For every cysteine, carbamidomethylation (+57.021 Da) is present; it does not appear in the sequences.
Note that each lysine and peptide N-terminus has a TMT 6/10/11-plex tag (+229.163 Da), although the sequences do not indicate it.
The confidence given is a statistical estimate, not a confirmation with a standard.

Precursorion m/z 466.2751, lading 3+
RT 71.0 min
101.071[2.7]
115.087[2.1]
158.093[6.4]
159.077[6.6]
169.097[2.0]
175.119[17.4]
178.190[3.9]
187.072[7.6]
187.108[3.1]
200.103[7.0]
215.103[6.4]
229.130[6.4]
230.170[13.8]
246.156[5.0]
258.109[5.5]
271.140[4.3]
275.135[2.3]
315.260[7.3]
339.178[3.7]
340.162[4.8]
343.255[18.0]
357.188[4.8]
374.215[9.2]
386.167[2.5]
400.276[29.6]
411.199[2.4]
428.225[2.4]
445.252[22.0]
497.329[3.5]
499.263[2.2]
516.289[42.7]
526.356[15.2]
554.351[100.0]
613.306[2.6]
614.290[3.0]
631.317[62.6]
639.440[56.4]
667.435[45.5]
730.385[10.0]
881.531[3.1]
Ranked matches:
#1 LGPGLVDAAQAR (0.99)
Monoisotopic mass: 1395.8037 Da | Cleavages seen: 11 of 11 | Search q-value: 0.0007 | Protein's organism: Homo sapiens | Precursor neutral mass: 1395.803 Da | Order not shown by the fragments: none
Fragment ions:
ion	m/z
Q immonium	101.071
y1-NH3	158.093
int DA-CO	159.077
y1	175.119
int DA	187.072
int VD-CO	187.108
int AQ	200.103
int VD	215.103
y2-NH3	229.130
cleaved tag	230.170
y2	246.156
int DAA	258.109
int AAQ	271.140
a1	315.260
b1	343.255
y3-NH3	357.188
y3	374.215
int DAAQ	386.167
b2	400.276
y4-NH3	428.225
y4	445.252
b3	497.329
y5-NH3	499.263
y5	516.289
a4	526.356
b4	554.351
y6-H2O	613.306
y6-NH3	614.290
y6	631.317
a5	639.440
b5	667.435
y7	730.385
b7	881.531

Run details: The sample was obtained from Homo sapiens. Proteolysis: trypsin. Instrument: Q Exactive; fragmentation: HCD.